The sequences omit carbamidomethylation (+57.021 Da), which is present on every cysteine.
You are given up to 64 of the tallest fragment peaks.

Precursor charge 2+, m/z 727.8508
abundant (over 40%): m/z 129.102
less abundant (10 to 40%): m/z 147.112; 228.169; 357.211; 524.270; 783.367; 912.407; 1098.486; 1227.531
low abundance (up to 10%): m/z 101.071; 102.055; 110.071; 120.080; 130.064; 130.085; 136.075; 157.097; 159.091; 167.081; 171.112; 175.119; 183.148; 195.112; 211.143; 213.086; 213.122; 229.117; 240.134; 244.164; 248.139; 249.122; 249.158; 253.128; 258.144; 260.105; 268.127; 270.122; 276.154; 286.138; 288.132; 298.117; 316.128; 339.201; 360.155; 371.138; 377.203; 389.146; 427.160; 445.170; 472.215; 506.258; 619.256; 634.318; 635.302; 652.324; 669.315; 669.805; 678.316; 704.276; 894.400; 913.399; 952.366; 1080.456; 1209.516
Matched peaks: 101.071: imm Q, 102.055: imm E, 120.080: imm F, 129.102: y1-H2O, 130.085: y1-NH3, 147.112: y1, 159.091: imm W, 211.143: b2-NH3, 228.169: b2, 249.122: int(FT), 258.144: y2-H2O, 260.105: int(MQ), 276.154: y2, 288.132: int(EW-CO), 298.117: int(EW-H2O), 316.128: int(EW), 339.201: b3-H2O, 357.211: b3, 371.138: int(EMQ-H2O), 377.203: y3, 389.146: int(EMQ), 427.160: int(EWE-H2O), 445.170: int(EWE), 506.258: y4-H2O, 524.270: y4, 634.318: y5-H2O, 635.302: y5-NH3, 652.324: y5, 669.315: y10-H2O++, 669.805: y10-NH3++, 678.316: y10++, 783.367: y6, 894.400: y7-H2O, 912.407: y7, 1098.486: y8, 1209.516: y9-H2O, 1227.531: y9
Best hit: VKEWEMQFTEK
How sure: 0.99
Competing matches: none found
Formula: C66H99N15O20S; Calculated monoisotopic mass: 1453.6912 Da; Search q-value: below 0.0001; Protein: PGRMC1_2 (MEDL_12809, A0A8S3QME0); Residues: 147-157; Organism: Mytilus edulis; Stretches of unproven order: none

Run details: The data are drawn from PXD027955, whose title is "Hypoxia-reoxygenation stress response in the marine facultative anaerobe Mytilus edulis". The material is from Mytilus edulis. Recorded for this sample: material: digestive gland mitochondria; extract: phosphoprotein enrichment; treatment: hypoxia-reoxygenation (10 min anoxia, 15 min reoxygenation). Proteins were digested with trypsin. The mass spectrometer used for acquisition was Q Exactive.